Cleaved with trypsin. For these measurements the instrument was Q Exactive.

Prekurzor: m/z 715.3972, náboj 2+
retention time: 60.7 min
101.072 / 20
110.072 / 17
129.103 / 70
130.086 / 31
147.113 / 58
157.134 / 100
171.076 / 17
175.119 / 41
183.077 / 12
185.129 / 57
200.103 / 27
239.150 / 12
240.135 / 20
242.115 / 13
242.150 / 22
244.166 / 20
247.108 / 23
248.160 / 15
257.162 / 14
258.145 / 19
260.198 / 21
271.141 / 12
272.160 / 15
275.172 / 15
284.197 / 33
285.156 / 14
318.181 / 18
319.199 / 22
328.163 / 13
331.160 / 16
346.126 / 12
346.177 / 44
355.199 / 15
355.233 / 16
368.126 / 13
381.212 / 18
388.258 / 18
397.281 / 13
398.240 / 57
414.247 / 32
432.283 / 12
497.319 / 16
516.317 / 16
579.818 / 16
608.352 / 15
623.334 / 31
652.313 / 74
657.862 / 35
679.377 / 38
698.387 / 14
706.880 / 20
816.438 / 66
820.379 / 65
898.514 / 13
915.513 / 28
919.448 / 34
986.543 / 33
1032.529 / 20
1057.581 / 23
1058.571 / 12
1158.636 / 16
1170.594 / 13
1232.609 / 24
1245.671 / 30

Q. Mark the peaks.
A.
  157.134 a2+
  129.103 y1-H2O+
  816.438 y6+
  147.113 y1+
  185.129 b2+
  679.377 y5+
  986.543 y8+
  623.334 y11++
  130.086 y1-NH3+
  1245.671 y11+
  915.513 y7+
  1057.581 y9+
  242.150 internal QI
  260.198 y2+
  244.166 a3+
  101.072 immonium Q
  706.880 prec-NH3++
  388.258 y3+
  110.072 immonium H
  1158.636 y10+
  579.818 y10++
  331.160 internal STAA
  516.317 y4+
  272.160 b3+
  355.199 b4-H2O+
  1170.594 b11+

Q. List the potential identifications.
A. ALSTAAVHYQQIK
Posterior probability: 99%

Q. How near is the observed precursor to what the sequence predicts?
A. Taking 715.3935 as the calculated m/z, the error equals +5.1 ppm.

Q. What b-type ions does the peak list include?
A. b2, b3 and b11.

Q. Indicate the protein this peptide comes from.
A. 5-aminolevulinate synthase, non-specific, mitochondrial (ALAS1, P13196, Homo sapiens), residues 47 to 59.

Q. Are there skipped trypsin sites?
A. No site was missed.